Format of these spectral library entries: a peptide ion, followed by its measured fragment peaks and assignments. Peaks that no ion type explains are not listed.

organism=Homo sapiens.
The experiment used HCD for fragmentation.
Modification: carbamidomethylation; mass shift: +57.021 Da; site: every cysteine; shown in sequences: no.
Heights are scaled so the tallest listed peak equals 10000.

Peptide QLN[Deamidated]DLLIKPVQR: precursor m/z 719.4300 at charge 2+
175.119,1498 (y1)
197.129,947 (internal PV)
214.155,1688 (a2)
225.123,520 (b2-NH3)
242.150,957 (b2)
339.165,404 (b3-H2O)
455.175,2825 (b4-NH3)
483.823,652 (y8^2)
499.296,4651 (y4)
541.340,643 (y9^2)
541.844,711 (y9^2+i)
568.260,1863 (b5-NH3)
598.853,2717 (y10^2)
627.394,4424 (y5)
710.418,6880 (p-H2O^2)
710.916,10000 (p-NH3^2)
740.479,4358 (y6)
853.562,2389 (y7)
1196.696,3384 (y10)
Confidence: 90%

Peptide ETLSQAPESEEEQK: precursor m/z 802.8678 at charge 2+
147.114,198 (y1)
198.087,177 (internal SQ-H2O)
213.087,1373 (b2-H2O)
216.097,897 (internal SQ)
231.098,693 (b2)
287.135,328 (internal SQA)
326.172,1320 (b3-H2O)
329.181,236 (internal LSQ)
344.181,212 (b3)
386.201,238 (y3-H2O)
404.216,200 (y3)
413.204,709 (b4-H2O)
430.231,226 (internal TLSQ)
431.217,224 (b4)
533.265,315 (y4)
541.261,663 (b5-H2O)
612.299,1443 (b6-H2O)
613.295,306 (b6-NH3)
630.311,287 (b6)
662.293,372 (y5)
749.334,990 (y6)
975.426,10000 (y8)
1046.460,3123 (y9)
1157.496,715 (y10-NH3)
1174.521,360 (y10)
1261.562,1620 (y11)
Confidence: 99%

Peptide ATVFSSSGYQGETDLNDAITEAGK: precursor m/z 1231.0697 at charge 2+
120.081,3540 (immonium F)
129.102,2595 (y1-H2O)
130.086,594 (y1-NH3)
136.076,2008 (immonium Y)
147.112,1265 (y1)
155.081,432 (b2-H2O)
173.128,414 (internal TV-CO)
183.112,217 (internal TV-H2O)
186.123,1448 (y2-H2O)
201.123,475 (internal TV)
204.134,3501 (y2)
219.149,622 (internal VF-CO)
231.096,684 (internal ET)
235.107,440 (internal FS)
247.143,287 (internal VF)
254.150,4106 (b3-H2O)
272.160,696 (b3)
275.171,6538 (y3)
292.127,463 (internal YQ)
301.115,332 (internal NDA)
386.203,1469 (y4-H2O)
404.211,1714 (y4)
505.260,10000 (y5)
618.346,2028 (y6)
689.382,3137 (y7)
804.411,2375 (y8)
918.451,2344 (y9)
1031.544,2335 (y10)
1146.556,1246 (y11)
1247.612,1458 (y12)
1433.672,2119 (y14)
1544.712,703 (y15-NH3)
Confidence: 99%

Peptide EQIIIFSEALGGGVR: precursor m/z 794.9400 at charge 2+
120.081,684 (immonium F)
175.119,682 (y1)
199.180,569 (internal II-CO)
227.176,916 (internal II)
240.098,2211 (b2-H2O)
241.081,499 (b2-NH3)
258.108,5845 (b2)
353.183,4463 (b3-H2O)
371.193,5303 (b3)
445.252,1948 (y5)
466.264,2382 (b4-H2O)
484.275,928 (b4)
629.376,871 (y7)
758.416,1149 (y8)
845.439,2820 (y9)
992.521,10000 (y10)
1105.601,6592 (y11)
1218.698,4001 (y12)
1331.777,851 (y13)
Confidence: 99%